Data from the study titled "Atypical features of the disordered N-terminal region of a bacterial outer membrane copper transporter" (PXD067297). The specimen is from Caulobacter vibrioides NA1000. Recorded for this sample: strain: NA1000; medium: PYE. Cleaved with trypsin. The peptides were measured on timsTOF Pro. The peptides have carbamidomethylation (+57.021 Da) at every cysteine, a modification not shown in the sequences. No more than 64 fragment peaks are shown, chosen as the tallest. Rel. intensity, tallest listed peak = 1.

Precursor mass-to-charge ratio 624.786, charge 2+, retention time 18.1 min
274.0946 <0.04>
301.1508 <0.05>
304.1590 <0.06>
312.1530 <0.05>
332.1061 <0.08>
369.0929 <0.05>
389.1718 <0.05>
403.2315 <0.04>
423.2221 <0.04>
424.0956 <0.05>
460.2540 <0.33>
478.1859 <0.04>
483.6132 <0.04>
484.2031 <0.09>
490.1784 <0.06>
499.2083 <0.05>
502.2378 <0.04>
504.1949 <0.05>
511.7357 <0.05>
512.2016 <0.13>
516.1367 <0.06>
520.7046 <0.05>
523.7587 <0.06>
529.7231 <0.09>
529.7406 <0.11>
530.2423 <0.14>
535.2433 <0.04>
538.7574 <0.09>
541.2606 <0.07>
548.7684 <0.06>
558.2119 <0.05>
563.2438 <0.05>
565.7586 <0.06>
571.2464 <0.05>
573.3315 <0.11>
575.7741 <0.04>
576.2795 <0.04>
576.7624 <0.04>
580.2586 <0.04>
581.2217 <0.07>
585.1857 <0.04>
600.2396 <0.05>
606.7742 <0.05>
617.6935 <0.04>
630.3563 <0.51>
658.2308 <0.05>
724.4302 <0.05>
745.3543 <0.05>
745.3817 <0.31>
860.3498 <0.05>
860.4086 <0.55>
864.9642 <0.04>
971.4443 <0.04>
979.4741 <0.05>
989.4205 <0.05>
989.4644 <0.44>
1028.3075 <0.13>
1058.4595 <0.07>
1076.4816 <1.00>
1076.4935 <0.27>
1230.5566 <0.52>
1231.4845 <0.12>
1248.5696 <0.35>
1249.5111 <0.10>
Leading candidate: TASEDDGLGVER
Confidence in the match: confident, 99%
Alternative assignments: none close
Theoretical neutral mass: 1247.5630 Da; Backbone bonds with an ion: 9 of 11; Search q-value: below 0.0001; Protein: Acylamino-acid-releasing enzyme (CCNA_03355, A0A0H3CC42); Protein's organism: Caulobacter vibrioides; Order not shown by the fragments: T1-A2, E11-R12
Fragment assignments: y10 (1076.48) | y8 (860.41) | y6 (630.36) | y9 (989.46) | precursor (1248.57) | y4 (460.25) | y7 (745.38) | y10-17^2 (530.24) | y10-18^2 (529.74) | y5 (573.33) | int SED (332.11) | y10-18 (1058.46) | y2 (304.16) | y11-17^2 (565.76) | b5 (504.19) | b7-18 (658.23) | b4 (389.17) | y9-18 (971.44) | y3 (403.23)